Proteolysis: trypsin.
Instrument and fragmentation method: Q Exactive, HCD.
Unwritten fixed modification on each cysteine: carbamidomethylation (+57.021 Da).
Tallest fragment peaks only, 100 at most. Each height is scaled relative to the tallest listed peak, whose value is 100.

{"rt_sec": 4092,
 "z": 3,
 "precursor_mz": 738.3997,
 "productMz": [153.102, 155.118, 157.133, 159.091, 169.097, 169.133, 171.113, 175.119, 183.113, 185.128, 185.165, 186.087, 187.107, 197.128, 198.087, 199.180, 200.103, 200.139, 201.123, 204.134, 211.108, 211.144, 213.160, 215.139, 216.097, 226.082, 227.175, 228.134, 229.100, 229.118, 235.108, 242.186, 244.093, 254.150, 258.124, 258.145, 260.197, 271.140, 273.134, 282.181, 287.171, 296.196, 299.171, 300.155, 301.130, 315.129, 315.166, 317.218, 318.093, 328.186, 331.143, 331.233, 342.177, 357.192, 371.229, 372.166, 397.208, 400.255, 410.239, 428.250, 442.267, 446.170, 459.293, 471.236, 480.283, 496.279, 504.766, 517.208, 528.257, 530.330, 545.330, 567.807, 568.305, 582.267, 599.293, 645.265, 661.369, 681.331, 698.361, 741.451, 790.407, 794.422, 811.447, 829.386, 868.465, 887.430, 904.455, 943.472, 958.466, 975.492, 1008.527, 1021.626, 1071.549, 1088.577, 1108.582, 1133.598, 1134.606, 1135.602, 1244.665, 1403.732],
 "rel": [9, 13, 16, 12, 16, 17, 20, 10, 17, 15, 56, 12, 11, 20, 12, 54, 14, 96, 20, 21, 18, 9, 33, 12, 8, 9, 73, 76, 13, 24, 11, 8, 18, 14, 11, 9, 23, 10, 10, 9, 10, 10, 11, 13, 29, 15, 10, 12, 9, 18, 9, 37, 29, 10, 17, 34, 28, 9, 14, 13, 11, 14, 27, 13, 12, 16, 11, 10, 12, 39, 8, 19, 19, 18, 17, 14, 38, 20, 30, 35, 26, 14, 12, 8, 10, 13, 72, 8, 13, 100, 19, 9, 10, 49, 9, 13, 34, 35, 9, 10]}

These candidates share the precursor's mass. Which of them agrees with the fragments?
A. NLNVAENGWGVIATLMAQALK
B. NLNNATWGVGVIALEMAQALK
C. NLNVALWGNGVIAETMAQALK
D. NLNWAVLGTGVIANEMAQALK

D, peptide NLNWAVLGTGVIANEMAQALK. b and y ions with a match: 7 for A, 8 for B, 9 for C and 17 for D.

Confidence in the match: high
Marked peaks: [(975.492, "y9"), (200.139, "a2"), (228.134, "b2"), (904.455, "y8"), (185.165, "VL-CO internal"), (1088.577, "y10"), (530.330, "y5"), (661.369, "y6"), (331.233, "y3"), (372.166, "NWA internal"), (213.160, "VL internal"), (698.361, "b6"), (301.130, "NW internal"), (342.177, "b3"), (459.293, "y4"), (790.407, "y7"), (260.197, "y2"), (681.331, "b6-NH3"), (171.113, "AV internal"), (1008.527, "b10-H2O"), (211.108, "b2-NH3"), (244.093, "NE internal"), (582.267, "b5-NH3"), (599.293, "b5"), (371.229, "VLGT internal"), (157.133, "IA-CO internal"), (315.129, "ANE internal"), (185.128, "IA internal"), (794.422, "b7-NH3"), (200.103, "AQ internal"), (446.170, "ANEM internal"), (958.466, "y9-NH3"), (887.430, "y8-NH3"), (471.236, "NWAV internal"), (811.447, "b7"), (159.091, "imm(W)"), (198.087, "GTG-H2O internal"), (528.257, "b4"), (186.087, "AN internal"), (442.267, "y4-NH3"), (258.124, "WA internal"), (299.171, "IAN internal"), (315.166, "GTGV internal"), (357.192, "WAV internal"), (868.465, "b8"), (1071.549, "y10-NH3"), (271.140, "AQA internal"), (273.134, "NW-CO internal"), (258.145, "TGV internal"), (1108.582, "b11-NH3"), (1244.665, "y12"), (331.143, "MAQ internal"), (226.082, "NE-H2O internal"), (242.186, "y2-H2O"), (216.097, "GTG internal")]